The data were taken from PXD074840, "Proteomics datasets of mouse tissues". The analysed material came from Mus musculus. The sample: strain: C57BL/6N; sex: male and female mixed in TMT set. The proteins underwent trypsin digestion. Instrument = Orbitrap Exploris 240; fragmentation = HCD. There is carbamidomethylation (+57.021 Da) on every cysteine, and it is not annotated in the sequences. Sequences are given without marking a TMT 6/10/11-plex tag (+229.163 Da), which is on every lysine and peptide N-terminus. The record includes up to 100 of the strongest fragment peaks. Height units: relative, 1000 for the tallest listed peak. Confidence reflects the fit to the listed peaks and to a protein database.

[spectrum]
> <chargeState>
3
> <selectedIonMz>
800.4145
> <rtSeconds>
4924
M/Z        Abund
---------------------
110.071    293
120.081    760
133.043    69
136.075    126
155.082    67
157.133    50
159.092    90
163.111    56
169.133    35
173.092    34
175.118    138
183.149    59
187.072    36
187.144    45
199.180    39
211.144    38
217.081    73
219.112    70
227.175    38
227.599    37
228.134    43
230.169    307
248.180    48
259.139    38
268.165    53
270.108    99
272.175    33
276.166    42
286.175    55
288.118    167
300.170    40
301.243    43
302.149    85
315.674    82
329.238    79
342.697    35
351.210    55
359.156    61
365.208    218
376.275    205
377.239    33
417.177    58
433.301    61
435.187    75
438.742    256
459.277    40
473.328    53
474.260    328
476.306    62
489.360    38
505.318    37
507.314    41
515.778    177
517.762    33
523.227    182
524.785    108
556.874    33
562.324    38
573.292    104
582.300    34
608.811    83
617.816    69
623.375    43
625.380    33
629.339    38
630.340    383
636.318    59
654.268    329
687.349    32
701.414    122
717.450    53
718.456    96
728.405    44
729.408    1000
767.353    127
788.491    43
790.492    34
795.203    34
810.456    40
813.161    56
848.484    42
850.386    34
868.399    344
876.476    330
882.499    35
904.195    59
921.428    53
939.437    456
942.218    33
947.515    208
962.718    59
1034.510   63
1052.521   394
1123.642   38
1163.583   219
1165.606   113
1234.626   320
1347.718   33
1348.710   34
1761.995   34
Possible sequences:
1) TQGNVFATDAILATLMSCTR (high, 99%)
Elemental formula: C99[13C]4H172N27[15N]O33S2
Theoretical neutral mass: 2398.2188 Da
Error: +1.2 ppm
Neutral mass: 2398.222 Da
Stretches of unproven order: T1-Q2, G3-N4, T8-D9, S17-C18
Peak annotations: 175.12 is y1, 276.17 is y2, 523.23 is y4, 654.27 is y5, 767.35 is y6, 868.40 is y7, 939.44 is y8, 1052.52 is y9, 1165.61 is y10, 459.28 is b2, 630.34 is b4, 729.41 is b5, 876.48 is b6, 947.52 is b7, 1163.58 is b9, 1234.63 is b10, 1347.72 is b11, 259.14 is y2-NH3, 850.39 is y7-H2O, 921.43 is y8-H2O, 1034.51 is y9-H2O, 517.76 is y9-H2O^2, 701.41 is a5, 848.48 is a6, 155.08 is int AT-H2O, 173.09 is int AT, 187.07 is int DA, 199.18 is int IL-CO, 217.08 is int TD, 219.11 is int FA, 227.18 is int IL, 268.17 is int LAT-H2O, 270.11 is int ATD-H2O, 286.18 is int LAT, 288.12 is int ATD, 359.16 is int ATDA, 435.19 is int FATD, 120.08 is imm F, 133.04 is imm C(cam), 230.17 is cleaved tag, 1348.71 is b11 iso1